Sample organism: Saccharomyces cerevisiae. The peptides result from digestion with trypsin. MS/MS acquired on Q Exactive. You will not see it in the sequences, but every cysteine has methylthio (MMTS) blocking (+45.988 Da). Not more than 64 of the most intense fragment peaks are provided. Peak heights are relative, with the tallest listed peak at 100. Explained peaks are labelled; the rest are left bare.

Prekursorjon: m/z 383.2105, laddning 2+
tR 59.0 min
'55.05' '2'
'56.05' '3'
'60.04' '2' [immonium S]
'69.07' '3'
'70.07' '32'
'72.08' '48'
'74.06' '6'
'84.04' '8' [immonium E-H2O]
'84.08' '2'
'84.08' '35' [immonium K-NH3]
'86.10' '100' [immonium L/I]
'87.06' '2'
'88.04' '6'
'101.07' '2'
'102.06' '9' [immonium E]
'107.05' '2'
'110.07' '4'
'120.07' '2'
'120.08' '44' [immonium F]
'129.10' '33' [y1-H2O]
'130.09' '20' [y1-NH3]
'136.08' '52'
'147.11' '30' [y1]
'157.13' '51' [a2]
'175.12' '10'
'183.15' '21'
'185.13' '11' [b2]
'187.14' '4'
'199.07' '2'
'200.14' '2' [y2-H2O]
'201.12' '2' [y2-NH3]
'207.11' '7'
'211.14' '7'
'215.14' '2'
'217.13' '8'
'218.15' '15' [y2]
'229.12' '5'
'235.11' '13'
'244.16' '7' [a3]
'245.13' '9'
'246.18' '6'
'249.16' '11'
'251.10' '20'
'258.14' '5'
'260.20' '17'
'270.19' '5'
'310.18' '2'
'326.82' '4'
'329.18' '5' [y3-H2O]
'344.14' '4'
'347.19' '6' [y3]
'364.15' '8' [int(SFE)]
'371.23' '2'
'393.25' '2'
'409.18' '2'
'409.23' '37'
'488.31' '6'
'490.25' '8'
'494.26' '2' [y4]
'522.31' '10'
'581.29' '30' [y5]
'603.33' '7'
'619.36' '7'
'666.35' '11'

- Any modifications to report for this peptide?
  No, nothing to report.

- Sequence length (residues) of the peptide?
  Length: 7 residues.

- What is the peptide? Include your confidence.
  ALSFEAK (very high)

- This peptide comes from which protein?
  Probable ATP-dependent permease (ADP1, P25371), residues 495 to 501.

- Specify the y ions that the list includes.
  y1, y2, y3, y4 and y5.

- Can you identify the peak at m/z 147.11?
  The ion at m/z 147.11 is y1, corresponding to the last residue (K), charge 1+.

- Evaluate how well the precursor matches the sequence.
  Using the theoretical m/z of 383.2107, one obtains an error of -0.5 ppm.